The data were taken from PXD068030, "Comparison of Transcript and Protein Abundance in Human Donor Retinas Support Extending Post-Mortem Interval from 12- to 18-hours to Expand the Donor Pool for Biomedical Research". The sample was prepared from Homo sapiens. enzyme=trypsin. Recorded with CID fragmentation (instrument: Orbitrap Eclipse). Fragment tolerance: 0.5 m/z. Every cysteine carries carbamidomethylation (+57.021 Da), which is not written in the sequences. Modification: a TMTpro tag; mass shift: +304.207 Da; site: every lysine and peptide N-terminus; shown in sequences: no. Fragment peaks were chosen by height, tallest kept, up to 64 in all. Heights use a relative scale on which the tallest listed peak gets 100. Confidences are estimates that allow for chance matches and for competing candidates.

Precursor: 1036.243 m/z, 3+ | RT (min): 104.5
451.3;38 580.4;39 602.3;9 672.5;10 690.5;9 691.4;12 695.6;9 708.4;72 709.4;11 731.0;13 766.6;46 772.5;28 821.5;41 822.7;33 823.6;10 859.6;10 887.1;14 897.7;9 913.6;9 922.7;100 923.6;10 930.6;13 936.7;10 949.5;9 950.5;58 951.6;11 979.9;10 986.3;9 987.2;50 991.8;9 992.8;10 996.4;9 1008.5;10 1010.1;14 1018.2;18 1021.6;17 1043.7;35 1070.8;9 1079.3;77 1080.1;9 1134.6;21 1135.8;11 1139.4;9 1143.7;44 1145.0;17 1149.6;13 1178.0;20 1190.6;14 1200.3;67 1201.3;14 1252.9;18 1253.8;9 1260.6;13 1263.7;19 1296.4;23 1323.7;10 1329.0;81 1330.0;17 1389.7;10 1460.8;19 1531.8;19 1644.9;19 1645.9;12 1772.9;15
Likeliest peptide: QLLLSADSGAEAALQAELAEIQEK - 99%
Mods: only the fixed ones; Formula: C123[13C]14H230N30[15N]4O46; Intensity explained: 73%; Backbone bonds with an ion: 16 of 23; Protein match: Nesprin-1 (SYNE1, Q8NF91); Location: 7630-7653; Protein's organism: Homo sapiens; Precursor neutral mass: 3105.707 Da; Order taken from the database: Q1-L4, S5-A6, D7-A10
Fragment assignments: y1+ +K at 451.3 | y2+ +E at 580.4 | y3+ +Q at 708.4 | y4+ +I at 821.5 | y5+ +E at 950.5 | y6+ +A at 1021.6 | y7+ +L at 1134.6 | y8+ +E at 1263.7 | b4+ at 772.5 | b6+ +SA at 930.6 | b10+ at 1260.6 | b11+ +E at 1389.7 | b12+ +A at 1460.8 | b12++ at 731.0 | b13+ +A at 1531.8 | b13++ at 766.6 | b14+ +L at 1644.9 | b15+ +Q at 1772.9 | b15++ at 887.1 | b16++ +A at 922.7 | b17++ +E at 987.2 | b18++ +L at 1043.7 | b19++ +A at 1079.3 | b20++ +E at 1143.7 | b21++ +I at 1200.3 | b23++ +QE at 1329.0 | y3-H2O+ at 690.5 | y3-NH3+ at 691.4 | y13++ or b5+ at 859.6 | b6-NH3+ or b16-H2O++ at 913.6 | y3+ iso1 at 709.4 | y5+ iso1 at 951.6 | b14+ iso1 at 1645.9